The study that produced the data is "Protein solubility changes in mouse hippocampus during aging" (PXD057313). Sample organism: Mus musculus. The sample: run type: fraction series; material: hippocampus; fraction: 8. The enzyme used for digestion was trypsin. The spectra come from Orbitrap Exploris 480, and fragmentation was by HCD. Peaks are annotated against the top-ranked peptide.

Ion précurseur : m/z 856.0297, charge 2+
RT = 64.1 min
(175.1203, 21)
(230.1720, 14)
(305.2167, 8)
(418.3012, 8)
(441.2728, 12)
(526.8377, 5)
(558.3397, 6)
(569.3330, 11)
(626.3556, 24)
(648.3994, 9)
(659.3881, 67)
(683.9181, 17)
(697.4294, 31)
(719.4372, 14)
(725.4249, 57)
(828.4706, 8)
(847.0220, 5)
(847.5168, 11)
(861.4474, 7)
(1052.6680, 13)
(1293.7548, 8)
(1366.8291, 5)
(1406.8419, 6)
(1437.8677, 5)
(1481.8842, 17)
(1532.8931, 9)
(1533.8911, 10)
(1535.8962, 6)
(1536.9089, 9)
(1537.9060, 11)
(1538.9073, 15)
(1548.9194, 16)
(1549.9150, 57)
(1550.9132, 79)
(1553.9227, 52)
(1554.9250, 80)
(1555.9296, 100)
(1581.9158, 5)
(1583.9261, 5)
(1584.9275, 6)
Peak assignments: y1 +R = 175.1203; y6 = 558.3397; y7 +T = 659.3881; y9 +SD = 861.4474; y10 +K(tmtpro) = 1293.7548; b1 +(tmtpro)-L = 418.3012; b4 +K(tmtpro)SD = 1052.6680; b7(2+) +TAA = 648.3994; b8 +A = 1366.8291; b8(2+) = 683.9181; b9 +A = 1437.8677; b9(2+) = 719.4372; p-18(2+) = 847.0220; p-17(2+) = 847.5168; tag ion = 305.2167
Likeliest peptide: (tmtpro)-LK(tmtpro)SDTAAAAVR
Estimated confidence: confident
Other contenders: none
Mods: a TMTpro tag on the N-terminus and a TMTpro tag on K2
Species: Mus musculus
Observed mass: 1710.045 Da
Residues the ladder does not order: S3-D4